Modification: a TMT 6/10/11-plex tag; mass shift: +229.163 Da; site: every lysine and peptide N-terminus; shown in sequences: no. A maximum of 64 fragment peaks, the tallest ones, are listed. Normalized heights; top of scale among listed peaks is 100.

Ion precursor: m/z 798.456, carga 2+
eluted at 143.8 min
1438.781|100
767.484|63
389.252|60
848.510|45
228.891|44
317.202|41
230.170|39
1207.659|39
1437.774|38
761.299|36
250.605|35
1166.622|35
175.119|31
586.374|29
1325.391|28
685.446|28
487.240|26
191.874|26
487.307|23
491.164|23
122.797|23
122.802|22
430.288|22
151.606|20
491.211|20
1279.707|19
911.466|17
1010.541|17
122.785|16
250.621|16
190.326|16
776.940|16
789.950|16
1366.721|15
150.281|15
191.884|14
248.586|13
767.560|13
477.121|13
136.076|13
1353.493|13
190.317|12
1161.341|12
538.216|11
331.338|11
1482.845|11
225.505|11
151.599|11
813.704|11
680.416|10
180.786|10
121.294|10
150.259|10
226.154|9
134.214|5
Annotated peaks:
Imm-Y	136.076
y1	175.119
whole tag	230.170
b1	317.202
y3	389.252
b2	430.288
b3	487.307
b4	586.374
b5	685.446
precursor-17(2+)	789.950
b6	848.510
y7	911.466
y8	1010.541
y10	1166.622
b9	1207.659
y11	1279.707
Putative peptide: SIGVVYLMDITR
Assignment confidence: 0.99
PTMs: only the fixed ones
Molecular formula: C69[13C]4H123N16[15N]O20S
Calculated monoisotopic mass: 1594.8956 Da
Intensity explained: 37%
Bonds covered: 8 of 11
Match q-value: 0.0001

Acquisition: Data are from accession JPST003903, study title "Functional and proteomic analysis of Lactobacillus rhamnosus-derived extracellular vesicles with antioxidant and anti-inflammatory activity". Species of origin: Lacticaseibacillus rhamnosus. Recorded for this sample: strain: BS-Pro-8 (KCTC 15876BP); material: bacterial vesicles (extracellular vesicles and cell-derived vesicles, pooled); method: TMT 6-plex, nano-LC C18, Orbitrap Exploris 480; tmt channels: extracellular vesicles and cell-derived vesicles. enzyme=trypsin. Fragmentation technique: HCD.